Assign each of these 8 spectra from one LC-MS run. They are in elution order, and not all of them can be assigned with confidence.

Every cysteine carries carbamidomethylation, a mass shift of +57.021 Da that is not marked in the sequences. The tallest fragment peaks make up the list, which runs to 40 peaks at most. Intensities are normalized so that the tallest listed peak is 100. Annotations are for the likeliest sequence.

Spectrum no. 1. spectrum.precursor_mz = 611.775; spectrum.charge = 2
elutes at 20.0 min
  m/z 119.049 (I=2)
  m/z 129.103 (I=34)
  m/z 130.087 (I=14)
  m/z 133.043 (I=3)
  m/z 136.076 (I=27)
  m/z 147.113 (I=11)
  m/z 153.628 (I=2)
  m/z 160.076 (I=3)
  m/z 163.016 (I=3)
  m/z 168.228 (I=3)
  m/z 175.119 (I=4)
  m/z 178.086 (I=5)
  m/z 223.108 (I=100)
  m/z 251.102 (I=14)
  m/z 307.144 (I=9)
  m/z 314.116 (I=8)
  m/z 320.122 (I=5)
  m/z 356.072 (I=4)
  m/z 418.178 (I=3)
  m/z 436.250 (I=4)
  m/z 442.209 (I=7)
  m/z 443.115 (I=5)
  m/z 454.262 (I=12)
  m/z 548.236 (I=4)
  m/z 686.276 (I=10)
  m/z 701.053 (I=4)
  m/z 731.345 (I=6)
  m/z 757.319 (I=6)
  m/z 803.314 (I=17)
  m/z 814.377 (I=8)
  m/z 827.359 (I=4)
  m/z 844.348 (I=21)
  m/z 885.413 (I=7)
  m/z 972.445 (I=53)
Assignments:
- y1 +K, 147.113
- y2 +C, 307.144
- y5 +E[+21.9819]DI, 686.276
- y6 +K, 814.377
- y7 +A, 885.413
- y8 +S, 972.445
- b2 +SY, 251.102
- b7, 803.314
- y1-18, 129.103
- y1-17, 130.087
- b3-18, 320.122
- a2, 223.108
- imm C(cam), 133.043
- imm Y, 136.076
Assignment: SYSAKEDICK and a sodium ion in place of a proton (+21.982 Da), position not fixed by the fragments
Confidence in the match: 90%
Lower-ranked matches: none

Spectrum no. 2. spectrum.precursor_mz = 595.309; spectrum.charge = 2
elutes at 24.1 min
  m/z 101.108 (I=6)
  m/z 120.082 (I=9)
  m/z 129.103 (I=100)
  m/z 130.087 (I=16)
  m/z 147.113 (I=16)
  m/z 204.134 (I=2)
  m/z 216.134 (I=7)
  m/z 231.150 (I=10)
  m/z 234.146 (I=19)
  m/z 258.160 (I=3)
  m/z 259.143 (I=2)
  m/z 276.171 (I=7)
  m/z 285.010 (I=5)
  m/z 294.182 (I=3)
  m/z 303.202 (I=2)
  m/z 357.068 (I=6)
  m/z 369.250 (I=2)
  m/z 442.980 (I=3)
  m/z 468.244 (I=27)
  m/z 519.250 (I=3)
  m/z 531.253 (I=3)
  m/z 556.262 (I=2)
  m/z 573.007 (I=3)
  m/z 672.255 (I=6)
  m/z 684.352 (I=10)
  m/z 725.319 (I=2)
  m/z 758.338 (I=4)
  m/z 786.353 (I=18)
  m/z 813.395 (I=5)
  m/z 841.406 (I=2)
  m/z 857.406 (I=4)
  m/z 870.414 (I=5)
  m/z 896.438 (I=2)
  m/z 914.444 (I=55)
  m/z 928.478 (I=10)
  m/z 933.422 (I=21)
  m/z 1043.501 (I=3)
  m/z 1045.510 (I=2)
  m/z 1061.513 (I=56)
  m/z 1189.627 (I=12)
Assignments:
- y1 +K, 147.113
- y2 +S, 234.146
- y6, 684.352
- y7 +E, 813.395
- y8 +T, 914.444
- y9 +F, 1061.513
- b2 +KF, 276.171
- b6, 758.338
- b7 +V, 857.406
- b9 +VS, 1043.501
- y1-18, 129.103
- y1-17, 130.087
- y2-18, 216.134
- y8-18, 896.438
- b2-18, 258.160
- b2-17, 259.143
- a1, 101.108
- imm F, 120.082
Assignment: KFTETEVVSK with a sodium ion in place of a proton (+21.982 Da); the site is not settled
Confidence in the match: 90%
Lower-ranked matches: none

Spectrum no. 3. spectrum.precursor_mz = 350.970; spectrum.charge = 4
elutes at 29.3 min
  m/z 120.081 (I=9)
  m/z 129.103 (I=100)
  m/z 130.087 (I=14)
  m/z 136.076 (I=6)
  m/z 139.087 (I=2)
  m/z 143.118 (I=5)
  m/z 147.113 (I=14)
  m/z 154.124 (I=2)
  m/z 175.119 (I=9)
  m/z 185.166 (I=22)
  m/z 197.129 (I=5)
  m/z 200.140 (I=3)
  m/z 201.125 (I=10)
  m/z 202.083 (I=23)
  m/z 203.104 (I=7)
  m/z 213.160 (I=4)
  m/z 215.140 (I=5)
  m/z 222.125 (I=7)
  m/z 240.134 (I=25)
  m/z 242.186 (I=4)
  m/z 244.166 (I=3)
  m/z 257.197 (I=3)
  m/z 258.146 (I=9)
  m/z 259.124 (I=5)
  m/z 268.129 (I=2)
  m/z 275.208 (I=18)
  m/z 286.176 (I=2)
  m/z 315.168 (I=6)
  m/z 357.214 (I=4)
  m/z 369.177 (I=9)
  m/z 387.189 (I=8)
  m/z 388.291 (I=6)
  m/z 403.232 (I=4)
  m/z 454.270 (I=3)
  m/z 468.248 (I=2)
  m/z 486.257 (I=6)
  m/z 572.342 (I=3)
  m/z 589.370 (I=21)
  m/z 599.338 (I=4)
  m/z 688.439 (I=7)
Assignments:
- y1 +K, 147.113
- y2 +K, 275.208
- y3 +I, 388.291
- y5 +SN, 589.370
- y5^3+, 197.129
- y6 +V, 688.439
- b2 +LV, 213.160
- b5 +EKE, 599.338
- y1-18, 129.103
- y1-17, 130.087
- y2-18, 257.197
- y5-17, 572.342
- a2, 185.166
- internal SNI, 315.168
- internal VEK, 357.214
- internal EKE-18, 369.177
- internal EKE, 387.189
- internal VEKE, 486.257
Assignment: LVEKEIVSNIKK as its M+1 isotope
Confidence in the match: 99%
Lower-ranked matches: none

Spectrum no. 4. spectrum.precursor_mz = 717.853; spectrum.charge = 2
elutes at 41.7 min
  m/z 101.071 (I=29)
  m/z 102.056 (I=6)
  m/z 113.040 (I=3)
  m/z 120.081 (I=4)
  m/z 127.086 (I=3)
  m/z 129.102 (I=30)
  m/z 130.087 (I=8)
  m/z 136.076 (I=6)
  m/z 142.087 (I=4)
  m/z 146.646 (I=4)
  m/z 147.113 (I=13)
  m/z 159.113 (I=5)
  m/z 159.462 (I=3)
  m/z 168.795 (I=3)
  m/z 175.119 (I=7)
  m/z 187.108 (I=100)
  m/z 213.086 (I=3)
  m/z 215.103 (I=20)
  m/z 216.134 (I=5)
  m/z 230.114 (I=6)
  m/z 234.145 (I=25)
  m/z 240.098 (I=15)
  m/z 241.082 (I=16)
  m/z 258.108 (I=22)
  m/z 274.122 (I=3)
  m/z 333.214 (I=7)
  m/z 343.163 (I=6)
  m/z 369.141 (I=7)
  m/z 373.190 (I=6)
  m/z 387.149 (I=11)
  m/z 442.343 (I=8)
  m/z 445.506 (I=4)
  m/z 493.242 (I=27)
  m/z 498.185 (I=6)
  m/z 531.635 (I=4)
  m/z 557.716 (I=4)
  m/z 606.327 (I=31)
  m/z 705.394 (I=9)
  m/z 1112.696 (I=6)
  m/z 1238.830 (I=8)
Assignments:
- y1 +K, 147.113
- y2 +S, 234.145
- y3 +V, 333.214
- y4 +C, 493.242
- y5 +L, 606.327
- y6 +V, 705.394
- b2 +DV, 215.103
- b3 +Q, 343.163
- y1-18, 129.102
- y1-17, 130.087
- y2-18, 216.134
- a2, 187.108
- internal QE-28, 230.114
- internal QE-18, 240.098
- internal QE, 258.108
- internal LC, 274.122
- internal QEE-18, 369.141
- internal VLC, 373.190
- internal QEE, 387.149
- imm Q, 101.071
- imm E, 102.056
Assignment: DVQEEQVLCVSK as its M+1 isotope
Confidence in the match: 99%
Lower-ranked matches: none

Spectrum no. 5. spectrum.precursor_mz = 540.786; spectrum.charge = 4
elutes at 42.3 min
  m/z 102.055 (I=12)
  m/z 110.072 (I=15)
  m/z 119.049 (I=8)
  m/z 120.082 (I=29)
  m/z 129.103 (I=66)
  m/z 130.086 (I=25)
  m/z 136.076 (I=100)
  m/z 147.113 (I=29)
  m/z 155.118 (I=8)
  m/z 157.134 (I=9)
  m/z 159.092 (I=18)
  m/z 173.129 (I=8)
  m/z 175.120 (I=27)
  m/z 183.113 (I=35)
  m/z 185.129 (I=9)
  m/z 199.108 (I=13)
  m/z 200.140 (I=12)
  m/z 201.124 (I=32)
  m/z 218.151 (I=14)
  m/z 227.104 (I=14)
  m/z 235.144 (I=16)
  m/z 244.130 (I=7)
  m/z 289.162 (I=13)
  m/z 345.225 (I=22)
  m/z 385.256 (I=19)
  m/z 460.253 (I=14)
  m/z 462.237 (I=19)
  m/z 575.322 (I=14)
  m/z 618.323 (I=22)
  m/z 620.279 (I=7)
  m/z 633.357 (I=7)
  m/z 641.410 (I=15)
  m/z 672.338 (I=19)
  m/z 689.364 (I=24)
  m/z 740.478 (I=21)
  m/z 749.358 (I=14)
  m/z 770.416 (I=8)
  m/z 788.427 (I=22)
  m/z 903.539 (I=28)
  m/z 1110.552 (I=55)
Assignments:
- y1 +K, 147.113
- y2 +A, 218.151
- y7, 633.357
- y8 +H, 770.416
- y11 +PEN, 1110.552
- b2 +KA, 200.140
- b4 +FD, 462.237
- b5 +L, 575.322
- b6 +N, 689.364
- b7 +V, 788.427
- y1-18, 129.103
- y1-17, 130.086
- y2-17, 201.124
- b2-17, 183.113
- b6-17, 672.338
- internal PE-28, 199.108
- internal PE, 227.104
- internal AAT, 244.130
- internal PENHAA, 620.279
- imm E, 102.055
- imm H, 110.072
- imm F, 120.082
- imm Y, 136.076
Assignment: KAFDLNVVYPENHAATTAAK
Confidence in the match: 99%
Lower-ranked matches: none
Specificity: one end was not made by the enzyme

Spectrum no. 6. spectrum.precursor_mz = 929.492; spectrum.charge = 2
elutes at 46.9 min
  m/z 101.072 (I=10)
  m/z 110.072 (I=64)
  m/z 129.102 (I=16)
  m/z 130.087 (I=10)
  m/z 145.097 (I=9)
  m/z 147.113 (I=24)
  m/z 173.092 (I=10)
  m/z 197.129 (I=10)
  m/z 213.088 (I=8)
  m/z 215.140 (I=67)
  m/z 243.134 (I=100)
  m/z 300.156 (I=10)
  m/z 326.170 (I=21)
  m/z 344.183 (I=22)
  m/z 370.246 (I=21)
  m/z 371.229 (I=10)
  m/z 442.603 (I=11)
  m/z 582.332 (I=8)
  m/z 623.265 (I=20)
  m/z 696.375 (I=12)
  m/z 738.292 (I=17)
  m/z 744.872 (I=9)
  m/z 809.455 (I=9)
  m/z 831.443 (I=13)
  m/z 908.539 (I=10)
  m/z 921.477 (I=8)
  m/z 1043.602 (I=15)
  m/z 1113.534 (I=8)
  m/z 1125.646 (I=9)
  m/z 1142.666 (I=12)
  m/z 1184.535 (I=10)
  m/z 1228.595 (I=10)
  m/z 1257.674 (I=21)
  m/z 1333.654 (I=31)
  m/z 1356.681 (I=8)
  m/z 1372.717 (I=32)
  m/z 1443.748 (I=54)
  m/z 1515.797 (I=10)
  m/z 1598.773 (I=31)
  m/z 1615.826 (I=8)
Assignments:
- y1 +K, 147.113
- y5, 582.332
- y6 +N, 696.375
- y7 +I, 809.455
- y8 +V, 908.539
- y11 +D[+21.9819]VL, 1257.674
- y12 +D, 1372.717
- y13 +A, 1443.748
- y15 +TA, 1615.826
- b2 +IE, 243.134
- b3 +T, 344.183
- b7, 738.292
- b13, 1333.654
- b15 +HQ, 1598.773
- y1-18, 129.102
- y1-17, 130.087
- y3-18, 370.246
- y3-17, 371.229
- b3-18, 326.170
- a2, 215.140
- internal TA-28, 145.097
- internal TA, 173.092
- imm Q, 101.072
- imm H, 110.072
Assignment: IETAADDVLVINGHQIK, carrying a sodium ion in place of a proton (+21.982 Da) at an undetermined site
Confidence in the match: 90%
Lower-ranked matches: none

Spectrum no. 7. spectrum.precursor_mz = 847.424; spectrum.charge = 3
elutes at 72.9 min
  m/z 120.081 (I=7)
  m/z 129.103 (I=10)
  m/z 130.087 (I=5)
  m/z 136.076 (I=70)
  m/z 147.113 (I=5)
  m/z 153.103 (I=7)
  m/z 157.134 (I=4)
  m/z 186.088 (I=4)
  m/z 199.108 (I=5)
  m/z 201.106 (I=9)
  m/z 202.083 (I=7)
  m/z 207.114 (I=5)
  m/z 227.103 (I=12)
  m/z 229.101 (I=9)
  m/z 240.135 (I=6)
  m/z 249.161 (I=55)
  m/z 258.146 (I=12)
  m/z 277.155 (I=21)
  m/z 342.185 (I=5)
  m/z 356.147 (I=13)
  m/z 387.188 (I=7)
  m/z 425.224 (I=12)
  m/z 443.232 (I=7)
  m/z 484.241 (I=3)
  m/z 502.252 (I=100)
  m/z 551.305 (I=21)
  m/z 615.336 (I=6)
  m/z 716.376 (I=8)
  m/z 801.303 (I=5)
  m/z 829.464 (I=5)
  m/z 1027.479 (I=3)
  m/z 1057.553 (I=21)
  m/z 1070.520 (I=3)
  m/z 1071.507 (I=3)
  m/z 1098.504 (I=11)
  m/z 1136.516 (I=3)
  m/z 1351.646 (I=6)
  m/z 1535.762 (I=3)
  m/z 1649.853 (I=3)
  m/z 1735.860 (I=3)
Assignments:
- y1 +K, 147.113
- y4 +PEE, 502.252
- y5 +I, 615.336
- y6 +T, 716.376
- y7 +L, 829.464
- y9 +PM, 1057.553
- b2 +IY, 277.155
- b7, 801.303
- b9 +LL, 1027.479
- b10 +A, 1098.504
- y1-18, 129.103
- y1-17, 130.087
- y2-18, 258.146
- y3-18, 387.188
- y4-18, 484.241
- a2, 249.161
- a10, 1070.520
- internal AN, 186.088
- internal PE-28, 199.108
- internal PM-28, 201.106
- internal SN, 202.083
- internal PE, 227.103
- internal PM, 229.101
- internal PML, 342.185
- internal PEE, 356.147
- internal PMLT, 443.232
- imm Y, 136.076
Assignment: IYANDSDLLAISNAPMLTIPEEK plus a sodium ion in place of a proton (+21.982 Da), site not determined
Confidence in the match: 40%
Lower-ranked matches: none

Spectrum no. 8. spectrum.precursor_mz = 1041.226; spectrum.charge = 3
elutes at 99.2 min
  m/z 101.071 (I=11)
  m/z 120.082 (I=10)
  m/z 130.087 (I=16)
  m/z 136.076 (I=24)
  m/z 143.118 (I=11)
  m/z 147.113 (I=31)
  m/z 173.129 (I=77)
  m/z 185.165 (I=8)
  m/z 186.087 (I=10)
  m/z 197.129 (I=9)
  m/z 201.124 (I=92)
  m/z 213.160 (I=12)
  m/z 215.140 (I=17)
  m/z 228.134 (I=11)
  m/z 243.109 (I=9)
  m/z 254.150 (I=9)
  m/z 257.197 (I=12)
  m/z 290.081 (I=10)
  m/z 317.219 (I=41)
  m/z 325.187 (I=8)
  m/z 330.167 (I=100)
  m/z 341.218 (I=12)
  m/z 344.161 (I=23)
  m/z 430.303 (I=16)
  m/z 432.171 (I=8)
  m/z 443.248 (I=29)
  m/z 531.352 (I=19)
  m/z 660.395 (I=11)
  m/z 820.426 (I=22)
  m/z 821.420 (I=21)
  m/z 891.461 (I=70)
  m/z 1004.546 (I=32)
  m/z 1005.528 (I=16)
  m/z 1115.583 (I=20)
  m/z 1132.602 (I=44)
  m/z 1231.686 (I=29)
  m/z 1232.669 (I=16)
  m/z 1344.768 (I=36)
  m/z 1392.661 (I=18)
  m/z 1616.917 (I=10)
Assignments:
- y1 +K, 147.113
- y3 +GL, 317.219
- y4 +L, 430.303
- y5 +T, 531.352
- y6 +E, 660.395
- y7 +C, 820.426
- y8 +A, 891.461
- y9 +I, 1004.546
- y10 +Q, 1132.602
- y11 +V, 1231.686
- y12 +L, 1344.768
- b2 +TV, 201.124
- b3 +E, 330.167
- b4 +I, 443.248
- b14, 1392.661
- y1-17, 130.087
- y10-17, 1115.583
- a2, 173.129
- internal VL-28, 185.165
- internal GQ, 186.087
- internal TL-18, 197.129
- internal VL, 213.160
- internal TL, 215.140
- internal VQ, 228.134
- internal GQG, 243.109
- internal CE, 290.081
- internal LVQ, 341.218
- imm Q, 101.071
- imm Y, 136.076
Assignment: TVEIYSGATDIGQGIATVLVQIACETLGLK as its M+1 isotope
Confidence in the match: 99%
Lower-ranked matches: none

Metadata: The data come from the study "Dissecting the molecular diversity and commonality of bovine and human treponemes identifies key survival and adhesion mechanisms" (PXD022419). Experimental condition: material: cell pellet. Digested with trypsin. Run on Q Exactive.